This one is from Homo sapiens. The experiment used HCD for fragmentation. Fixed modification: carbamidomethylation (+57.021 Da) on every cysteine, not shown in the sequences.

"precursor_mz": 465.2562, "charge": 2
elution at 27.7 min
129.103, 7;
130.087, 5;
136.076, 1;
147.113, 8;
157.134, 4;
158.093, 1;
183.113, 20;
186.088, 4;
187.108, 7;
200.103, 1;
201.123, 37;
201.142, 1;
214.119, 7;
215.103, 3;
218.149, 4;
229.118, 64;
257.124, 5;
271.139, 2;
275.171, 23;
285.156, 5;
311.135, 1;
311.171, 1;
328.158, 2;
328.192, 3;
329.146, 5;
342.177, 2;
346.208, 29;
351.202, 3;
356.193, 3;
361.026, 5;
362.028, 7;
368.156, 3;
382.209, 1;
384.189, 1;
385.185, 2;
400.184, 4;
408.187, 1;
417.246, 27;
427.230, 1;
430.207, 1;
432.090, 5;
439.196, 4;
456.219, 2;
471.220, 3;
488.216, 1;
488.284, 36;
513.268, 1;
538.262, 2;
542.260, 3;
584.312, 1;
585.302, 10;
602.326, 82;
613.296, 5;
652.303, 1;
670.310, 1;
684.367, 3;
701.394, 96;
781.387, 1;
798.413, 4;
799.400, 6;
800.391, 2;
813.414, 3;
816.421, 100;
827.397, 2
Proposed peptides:
- IDVNAAAGAK	0.99
Elemental formula: C39H68N12O14; Theoretical neutral mass: 928.4978 Da; Error: +0.1 ppm; Cleavages seen: 9 of 9; Source protein: CLIP-associating protein 2 (CLASP2, O75122); Position in protein: 372-381; Species: Homo sapiens; Order not shown by the fragments: none
Matched peaks:
129.103, 7 <y1-H2O>;
130.087, 5 <y1-NH3>;
136.076, 1 <?>;
147.113, 8 <y1>;
157.134, 4 <?>;
158.093, 1 <internal NA-CO>;
183.113, 20 <?>;
186.088, 4 <internal NA>;
187.108, 7 <internal DV-CO>;
200.103, 1 <internal AAG>;
201.123, 37 <a2>;
201.142, 1 <?>;
214.119, 7 <internal VN>;
215.103, 3 <internal DV>;
218.149, 4 <y2>;
229.118, 64 <b2>;
257.124, 5 <internal NAA>;
271.139, 2 <internal AAAG>;
275.171, 23 <y3>;
285.156, 5 <internal VNA>;
311.135, 1 <?>;
311.171, 1 <?>;
328.158, 2 <?>;
328.192, 3 <?>;
329.146, 5 <internal DVN>;
342.177, 2 <?>;
346.208, 29 <y4>;
351.202, 3 <y8²⁺>;
356.193, 3 <internal VNAA>;
361.026, 5 <?>;
362.028, 7 <?>;
368.156, 3 <?>;
382.209, 1 <?>;
384.189, 1 <?>;
385.185, 2 <?>;
400.184, 4 <internal DVNA>;
408.187, 1 <?>;
417.246, 27 <y5>;
427.230, 1 <?>;
430.207, 1 <?>;
432.090, 5 <?>;
439.196, 4 <?>;
456.219, 2 <?>;
471.220, 3 <?>;
488.216, 1 <?>;
488.284, 36 <y6>;
513.268, 1 <b5>;
538.262, 2 <?>;
542.260, 3 <?>;
584.312, 1 <?>;
585.302, 10 <y7-NH3>;
602.326, 82 <y7>;
613.296, 5 <?>;
652.303, 1 <?>;
670.310, 1 <?>;
684.367, 3 <y8-NH3>;
701.394, 96 <y8>;
781.387, 1 <?>;
798.413, 4 <y9-H2O>;
799.400, 6 <y9-NH3>;
800.391, 2 <?>;
813.414, 3 <?>;
816.421, 100 <y9>;
827.397, 2 <?>